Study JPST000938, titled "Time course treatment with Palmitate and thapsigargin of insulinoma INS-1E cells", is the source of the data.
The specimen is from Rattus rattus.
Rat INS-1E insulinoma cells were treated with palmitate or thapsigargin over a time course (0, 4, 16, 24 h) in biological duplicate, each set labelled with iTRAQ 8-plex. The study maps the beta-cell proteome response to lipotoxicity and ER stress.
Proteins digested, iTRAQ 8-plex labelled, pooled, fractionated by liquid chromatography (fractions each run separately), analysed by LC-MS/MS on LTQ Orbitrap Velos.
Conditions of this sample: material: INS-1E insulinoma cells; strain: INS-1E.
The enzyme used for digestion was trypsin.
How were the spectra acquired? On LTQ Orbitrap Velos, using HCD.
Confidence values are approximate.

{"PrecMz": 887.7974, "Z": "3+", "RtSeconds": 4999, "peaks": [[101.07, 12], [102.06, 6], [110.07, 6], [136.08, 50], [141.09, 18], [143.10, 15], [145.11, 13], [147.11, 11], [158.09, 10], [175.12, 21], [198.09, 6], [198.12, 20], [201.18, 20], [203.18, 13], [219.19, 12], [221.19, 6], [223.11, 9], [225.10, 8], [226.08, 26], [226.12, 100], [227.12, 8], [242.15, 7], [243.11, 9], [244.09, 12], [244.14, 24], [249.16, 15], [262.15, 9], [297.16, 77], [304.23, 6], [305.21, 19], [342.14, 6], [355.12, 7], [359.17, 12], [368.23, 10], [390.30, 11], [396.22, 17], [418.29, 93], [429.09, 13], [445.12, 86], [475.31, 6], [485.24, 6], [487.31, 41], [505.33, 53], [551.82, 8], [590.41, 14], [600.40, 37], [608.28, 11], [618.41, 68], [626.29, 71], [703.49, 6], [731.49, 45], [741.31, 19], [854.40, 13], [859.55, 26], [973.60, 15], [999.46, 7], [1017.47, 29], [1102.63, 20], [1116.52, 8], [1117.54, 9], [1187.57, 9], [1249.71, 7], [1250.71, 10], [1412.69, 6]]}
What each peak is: 101.07 imm. Q | 102.06 imm. E | 136.08 imm. Y | 158.09 y1-NH3 | 175.12 y1 | 198.12 int(PQ-CO) | 226.08 int(NE-H2O) | 226.12 int(PQ) | 227.12 int(PQ) isotope | 242.15 int(LQ) | 243.11 int(QN) | 244.09 int(NE) | 244.14 y2-H2O | 262.15 y2 | 297.16 int(PQA) | 305.21 whole tag | 359.17 y3-NH3 | 390.30 a1 | 396.22 int(PQAV) | 418.29 b1 | 485.24 int(LQNE) | 487.31 b2-H2O | 505.33 b2 | 590.41 a3 | 600.40 b3-H2O | 608.28 y5-H2O | 618.41 b3 | 626.29 y5 | 731.49 b4 | 741.31 y6 | 854.40 y7 | 859.55 b5 | 973.60 b6 | 999.46 y8-H2O | 1017.47 y8 | 1102.63 b7 | 1116.52 y9 | 1117.54 y9 isotope | 1187.57 y10 | 1249.71 b8 | 1250.71 b8 isotope | 1412.69 y12
Best candidate: [iTRAQ8plex]-ISLLQNEFPQAVYIDSYNSR
Confidence: confident
PTMs: an iTRAQ 8-plex tag on the N-terminus
Theoretical neutral mass: 2660.3753 Da
Bonds covered: 16 of 19
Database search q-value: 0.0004
Protein: NADH dehydrogenase [ubiquinone] 1 alpha subcomplex assembly factor 3 (Ndufaf3, O08776)
Residues: 48-67
Residues the ladder does not order: P9-Q10, S16-N18